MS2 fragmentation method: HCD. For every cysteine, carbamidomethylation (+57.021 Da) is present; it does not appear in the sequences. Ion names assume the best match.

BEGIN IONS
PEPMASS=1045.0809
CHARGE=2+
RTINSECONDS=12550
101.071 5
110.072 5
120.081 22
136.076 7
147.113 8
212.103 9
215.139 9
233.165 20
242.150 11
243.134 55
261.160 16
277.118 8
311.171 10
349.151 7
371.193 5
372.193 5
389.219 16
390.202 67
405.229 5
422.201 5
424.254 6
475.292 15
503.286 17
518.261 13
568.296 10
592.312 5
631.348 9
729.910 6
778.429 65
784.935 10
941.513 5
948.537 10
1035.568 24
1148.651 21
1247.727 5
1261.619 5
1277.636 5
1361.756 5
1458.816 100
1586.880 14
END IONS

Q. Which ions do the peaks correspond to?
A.
imm Q: 101.071
imm F: 120.081
imm Y: 136.076
int(PN): 212.103
a2: 215.139
int(FI-CO): 233.165
int(IQ): 242.150
b2: 243.134
int(FI): 261.160
int(EF): 277.118
int(PNV): 311.171
b3-H2O: 372.193
int(FIQ): 389.219
b3: 390.202
y3: 405.229
int(PNVI): 424.254
a4: 475.292
b4: 503.286
int(EFIQ): 518.261
y4: 568.296
b5: 631.348
y13 2+: 729.910
y6: 778.429
y14-H2O 2+: 784.935
b8: 941.513
y8: 948.537
y9: 1035.568
y10: 1148.651
y11: 1247.727
y12: 1361.756
y13: 1458.816
y14: 1586.880

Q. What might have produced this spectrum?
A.
1. LEFIQPNVISGIPIYRVM - 0.99

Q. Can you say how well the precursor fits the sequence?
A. Calculated m/z 1045.0794 implies an error of +1.5 ppm.

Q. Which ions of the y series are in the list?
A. y3, y4, y6, y8, y9, y10, y11, y12, y13 and y14.

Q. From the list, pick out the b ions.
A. b2, b3, b4, b5 and b8.